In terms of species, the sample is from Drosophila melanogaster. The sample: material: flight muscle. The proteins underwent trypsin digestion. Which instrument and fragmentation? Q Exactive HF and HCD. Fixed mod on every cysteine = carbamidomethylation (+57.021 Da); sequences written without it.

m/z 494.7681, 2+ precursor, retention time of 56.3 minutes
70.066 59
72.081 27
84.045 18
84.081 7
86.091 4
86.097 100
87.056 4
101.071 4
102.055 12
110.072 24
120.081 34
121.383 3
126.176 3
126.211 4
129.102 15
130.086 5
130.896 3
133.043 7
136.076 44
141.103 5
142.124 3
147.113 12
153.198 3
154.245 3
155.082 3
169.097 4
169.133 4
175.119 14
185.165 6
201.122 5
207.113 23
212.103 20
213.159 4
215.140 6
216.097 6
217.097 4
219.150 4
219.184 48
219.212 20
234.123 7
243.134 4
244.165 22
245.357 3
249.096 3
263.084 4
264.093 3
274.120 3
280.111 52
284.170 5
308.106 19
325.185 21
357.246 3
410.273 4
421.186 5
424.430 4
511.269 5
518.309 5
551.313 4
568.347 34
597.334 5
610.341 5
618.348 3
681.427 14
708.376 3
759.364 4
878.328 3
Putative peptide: CFLPNLPK
Confidence: 95%
Also possible: n/a
Chemical formula: C46H73N11O11S | Precursor error: +0.5 ppm | Intensity explained: 53% | Bonds covered: 5 of 7 | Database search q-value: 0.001 | Protein match: LD23647p (Dmel\CG5787, Q9VK59) | Protein's organism: Drosophila melanogaster | Termini: one end was not made by the enzyme | Order not shown by the fragments: C1-F2, P4-N5
Fragment annotation: 70.066 -> immonium P; 84.081 -> immonium K-NH3; 86.097 -> immonium L/I; 87.056 -> immonium N; 120.081 -> immonium F; 129.102 -> y1-H2O; 130.086 -> y1-NH3; 133.043 -> a1; 147.113 -> y1; 212.103 -> internal PN; 244.165 -> y2; 280.111 -> a2; 308.106 -> b2; 325.185 -> internal LPN; 357.246 -> y3; 421.186 -> b3; 551.313 -> y5-NH3; 568.347 -> y5; 681.427 -> y6